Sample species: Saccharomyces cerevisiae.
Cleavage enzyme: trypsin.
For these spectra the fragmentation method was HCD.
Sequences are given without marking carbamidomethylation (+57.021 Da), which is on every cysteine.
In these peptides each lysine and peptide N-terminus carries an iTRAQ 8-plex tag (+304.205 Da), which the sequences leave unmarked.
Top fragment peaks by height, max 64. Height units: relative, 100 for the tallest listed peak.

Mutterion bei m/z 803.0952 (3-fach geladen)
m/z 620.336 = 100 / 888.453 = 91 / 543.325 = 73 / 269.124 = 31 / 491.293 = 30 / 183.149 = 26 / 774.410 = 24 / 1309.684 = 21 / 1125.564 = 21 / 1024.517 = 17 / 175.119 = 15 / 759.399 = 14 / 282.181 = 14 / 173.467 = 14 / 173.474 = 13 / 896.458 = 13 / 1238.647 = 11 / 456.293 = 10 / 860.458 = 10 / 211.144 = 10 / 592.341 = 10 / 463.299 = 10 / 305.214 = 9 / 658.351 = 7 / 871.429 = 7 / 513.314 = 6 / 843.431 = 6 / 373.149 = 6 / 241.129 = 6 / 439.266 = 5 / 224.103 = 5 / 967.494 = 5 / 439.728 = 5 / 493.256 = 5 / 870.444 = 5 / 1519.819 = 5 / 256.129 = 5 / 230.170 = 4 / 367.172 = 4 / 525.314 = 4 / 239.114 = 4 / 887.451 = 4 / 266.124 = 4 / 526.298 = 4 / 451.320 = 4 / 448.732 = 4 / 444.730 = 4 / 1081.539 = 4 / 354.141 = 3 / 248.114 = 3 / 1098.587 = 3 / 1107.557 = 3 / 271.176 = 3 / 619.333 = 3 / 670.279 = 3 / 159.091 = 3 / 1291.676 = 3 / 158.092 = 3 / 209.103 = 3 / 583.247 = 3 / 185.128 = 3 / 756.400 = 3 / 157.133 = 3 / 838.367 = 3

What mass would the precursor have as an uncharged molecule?
2406.264 Da [(m/z − 1.00728) × 3].

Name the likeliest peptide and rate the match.
WEPGNPIAITGAHTDSPALR
ID confidence: high, 99%
Next best: none

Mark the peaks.
- internal IA-CO, 157.133
- y1-NH3, 158.092
- imm(W), 159.091
- y1, 175.119
- internal PI-CO, 183.149
- internal IA, 185.128
- internal AH, 209.103
- internal PI, 211.144
- internal HT, 239.114
- internal SPA, 256.129
- internal GAH, 266.124
- internal PGN, 269.124
- y2-NH3, 271.176
- internal PIA, 282.181
- intact tag, 305.214
- internal HTD, 354.141
- internal TGAH, 367.172
- y4-NH3, 439.266
- y8-H2O(2+), 439.728
- y8(2+), 448.732
- y4, 456.293
- a1, 463.299
- b1, 491.293
- y5-H2O, 525.314
- y5-NH3, 526.298
- y5, 543.325
- a2, 592.341
- b2, 620.336
- y6, 658.351
- b4-H2O, 756.400
- y7, 759.399
- b4, 774.410
- a5, 860.458
- b5-H2O, 870.444
- b5-NH3, 871.429
- b5, 888.453
- y8, 896.458
- y9, 967.494
- y10, 1024.517
- b7, 1098.587
- y11-H2O, 1107.557
- y11, 1125.564
- y12, 1238.647
- y13-H2O, 1291.676
- y13, 1309.684
- y15, 1519.819